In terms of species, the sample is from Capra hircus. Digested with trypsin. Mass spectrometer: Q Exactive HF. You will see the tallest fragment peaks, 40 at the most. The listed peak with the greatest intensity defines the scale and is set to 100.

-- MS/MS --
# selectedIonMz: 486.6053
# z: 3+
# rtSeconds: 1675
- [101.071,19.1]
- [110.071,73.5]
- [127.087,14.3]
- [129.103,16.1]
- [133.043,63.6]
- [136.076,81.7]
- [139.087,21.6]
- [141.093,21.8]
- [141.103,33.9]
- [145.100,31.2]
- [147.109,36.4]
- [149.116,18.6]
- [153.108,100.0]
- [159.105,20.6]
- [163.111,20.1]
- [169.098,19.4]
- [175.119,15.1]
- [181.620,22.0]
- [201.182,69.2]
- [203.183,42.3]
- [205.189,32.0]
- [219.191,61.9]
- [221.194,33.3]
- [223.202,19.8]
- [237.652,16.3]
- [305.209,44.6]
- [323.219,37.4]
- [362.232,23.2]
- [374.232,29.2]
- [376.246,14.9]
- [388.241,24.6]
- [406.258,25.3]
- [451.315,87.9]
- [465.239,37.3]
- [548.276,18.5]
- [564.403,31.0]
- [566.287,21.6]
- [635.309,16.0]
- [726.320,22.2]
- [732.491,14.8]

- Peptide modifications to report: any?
  Yes, this peptide has an iTRAQ 8-plex tag on the N-terminus, carbamidomethylation on C1, carbamidomethylation on C3 and an iTRAQ 8-plex tag on K7.

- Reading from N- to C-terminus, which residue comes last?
  K, that is, lysine.

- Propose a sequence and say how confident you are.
  1) [iTRAQ8plex]-C[Carbamidomethyl]TC[Carbamidomethyl]PALK[iTRAQ8plex] (probable, 95%)

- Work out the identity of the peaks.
  133.043 immonium C(cam), 305.209 tag ion, 451.315 y1, 465.239 b1, 548.276 b2-H2O, 564.403 y2, 566.287 b2, 726.320 b3, 732.491 y4

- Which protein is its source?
  Chromodomain-helicase-DNA-binding protein 4 (A0A8C2NBL1), residues 493 to 499 (shared; other genes: 1).

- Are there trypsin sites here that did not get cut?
  Zero missed sites.

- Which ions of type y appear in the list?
  y1, y2 and y4.